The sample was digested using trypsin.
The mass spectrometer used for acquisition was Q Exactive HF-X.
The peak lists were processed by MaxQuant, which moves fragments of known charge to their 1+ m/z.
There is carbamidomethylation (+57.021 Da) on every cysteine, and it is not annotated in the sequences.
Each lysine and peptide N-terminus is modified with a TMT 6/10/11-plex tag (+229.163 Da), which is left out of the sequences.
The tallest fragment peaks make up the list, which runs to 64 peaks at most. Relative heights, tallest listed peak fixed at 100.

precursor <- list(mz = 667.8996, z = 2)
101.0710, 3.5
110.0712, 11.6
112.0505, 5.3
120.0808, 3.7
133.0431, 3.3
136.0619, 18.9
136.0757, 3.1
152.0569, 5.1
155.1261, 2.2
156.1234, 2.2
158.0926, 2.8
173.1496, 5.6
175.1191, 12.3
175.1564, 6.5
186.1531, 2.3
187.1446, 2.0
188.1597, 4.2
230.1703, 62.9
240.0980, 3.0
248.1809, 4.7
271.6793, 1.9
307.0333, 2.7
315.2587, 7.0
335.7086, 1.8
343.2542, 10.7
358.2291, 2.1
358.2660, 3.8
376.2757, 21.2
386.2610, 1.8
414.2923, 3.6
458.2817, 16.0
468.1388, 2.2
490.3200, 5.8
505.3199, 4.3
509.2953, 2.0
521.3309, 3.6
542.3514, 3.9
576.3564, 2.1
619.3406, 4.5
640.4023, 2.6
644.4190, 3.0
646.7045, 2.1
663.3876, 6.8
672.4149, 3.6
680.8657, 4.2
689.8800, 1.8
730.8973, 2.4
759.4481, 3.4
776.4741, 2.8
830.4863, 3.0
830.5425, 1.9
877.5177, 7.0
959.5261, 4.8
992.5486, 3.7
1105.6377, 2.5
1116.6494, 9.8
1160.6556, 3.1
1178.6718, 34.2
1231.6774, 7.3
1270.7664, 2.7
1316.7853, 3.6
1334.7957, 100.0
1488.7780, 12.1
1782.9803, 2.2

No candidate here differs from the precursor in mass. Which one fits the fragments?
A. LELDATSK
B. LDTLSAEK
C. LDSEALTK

B, LDTLSAEK. Compare the matched b and y ions: 4 for A, 13 for B and 6 for C.

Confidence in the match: confident
What each peak is: precursor (1334.7957) | whole tag (230.1703) | y1 (376.2757) | b2 (458.2817) | b1 (343.2542) | y6 (877.5177) | a1 (315.2587) | y4 (663.3876) | b7 (959.5261) | y2 (505.3199) | y1-H2O (358.2660) | y7 (992.5486) | b4 (672.4149) | b5 (759.4481) | b6 (830.4863) | a4 (644.4190) | y5 (776.4741) | y3 (576.3564)